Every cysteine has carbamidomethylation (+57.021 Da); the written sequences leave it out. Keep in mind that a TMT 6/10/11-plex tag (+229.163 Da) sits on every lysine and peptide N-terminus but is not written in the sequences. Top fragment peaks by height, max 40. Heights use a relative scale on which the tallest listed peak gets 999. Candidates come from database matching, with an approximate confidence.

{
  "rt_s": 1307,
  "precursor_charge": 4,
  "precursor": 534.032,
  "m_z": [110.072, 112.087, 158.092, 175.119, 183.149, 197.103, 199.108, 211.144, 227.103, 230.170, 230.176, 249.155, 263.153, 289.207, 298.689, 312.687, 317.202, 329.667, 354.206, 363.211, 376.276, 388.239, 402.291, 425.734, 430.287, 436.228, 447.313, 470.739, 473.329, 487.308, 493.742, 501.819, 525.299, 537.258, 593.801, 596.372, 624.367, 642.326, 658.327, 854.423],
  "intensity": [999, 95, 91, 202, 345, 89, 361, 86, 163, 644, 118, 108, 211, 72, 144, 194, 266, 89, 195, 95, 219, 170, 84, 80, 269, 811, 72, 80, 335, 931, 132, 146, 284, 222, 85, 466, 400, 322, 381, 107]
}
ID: SLGHPEPLSN(deam)GRPQGNSR
Confidence: 0.99
Mods: deamidation on N10
Elemental formula: C86[13C]4H146N29[15N]O30
Calculated mass: 2132.0926 Da
Cleavages seen: 11 of 17
Protein: Presenilin-1 (PSEN1, P49768)
Protein positions: 43-60
Neutral mass: 2132.099 Da
Order not fixed by the main ion series: P5-E6, G11-R12, P13-S17
Interpreted peaks: 175.119 [y1 +R]; 658.327 [y6]; 329.667 [y6++]; 436.228 [y8++ +GR]; 493.742 [y9++ +N(deam)]; 537.258 [y10++ +S]; 593.801 [y11++ +L]; 642.326 [y12++ +P]; 317.202 [b1 +S]; 430.287 [b2 +L]; 487.308 [b3 +G]; 624.367 [b4 +H]; 312.687 [b4++]; 425.734 [b6++ +PE]; 158.092 [y1-NH3]; 854.423 [y8-NH3]; 289.207 [a1]; 402.291 [a2]; 596.372 [a4]; 183.149 [int. PL-CO]; 199.108 [int. PE-CO]; 211.144 [int. PL]; 227.103 [int. PE]; 110.072 [imm. H]; 112.087 [imm. R-NH3]; 230.170 [whole tag]

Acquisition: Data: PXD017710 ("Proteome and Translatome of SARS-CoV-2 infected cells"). The analysed material came from Homo sapiens. Recorded for this sample: run type: fraction series; material: cells; fraction: 7. Proteins were cut into peptides with trypsin. The mass spectrometer used was Q Exactive HF, with HCD as the fragmentation method.